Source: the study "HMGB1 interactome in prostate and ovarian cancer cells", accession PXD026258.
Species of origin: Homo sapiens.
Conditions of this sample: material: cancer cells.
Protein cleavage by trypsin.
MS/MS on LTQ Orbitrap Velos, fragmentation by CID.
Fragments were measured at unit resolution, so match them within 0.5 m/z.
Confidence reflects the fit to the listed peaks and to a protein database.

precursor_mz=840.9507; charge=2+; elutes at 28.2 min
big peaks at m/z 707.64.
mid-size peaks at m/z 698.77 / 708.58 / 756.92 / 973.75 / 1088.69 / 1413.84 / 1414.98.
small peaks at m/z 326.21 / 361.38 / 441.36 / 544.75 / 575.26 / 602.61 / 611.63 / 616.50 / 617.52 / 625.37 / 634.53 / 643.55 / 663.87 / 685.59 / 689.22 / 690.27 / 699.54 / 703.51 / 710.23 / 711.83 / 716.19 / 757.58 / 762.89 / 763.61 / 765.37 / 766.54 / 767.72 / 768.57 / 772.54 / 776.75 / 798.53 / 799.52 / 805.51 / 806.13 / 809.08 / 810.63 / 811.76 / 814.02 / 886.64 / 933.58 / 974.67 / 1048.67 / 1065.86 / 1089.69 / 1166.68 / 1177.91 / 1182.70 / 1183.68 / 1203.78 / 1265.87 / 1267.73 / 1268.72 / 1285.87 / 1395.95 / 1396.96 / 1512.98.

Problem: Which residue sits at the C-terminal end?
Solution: Lysine (K).

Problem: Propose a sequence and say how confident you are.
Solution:
#1 APVPLDDSNRPASLTK	0.99

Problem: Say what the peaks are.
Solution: 616.50 [y6], 772.54 [y7], 973.75 [y9], 1088.69 [y10], 1203.78 [y11], 602.61 [y11²⁺], 1413.84 [y13], 707.64 [y13²⁺], 805.51 [y15²⁺], 1065.86 [b10], 1395.95 [y13-H2O], 698.77 [y13-H2O²⁺], 617.52 [y6+i], 974.67 [y9+i], 1089.69 [y10+i], 1396.96 [y13-H2O+i], 1414.98 [y13+i]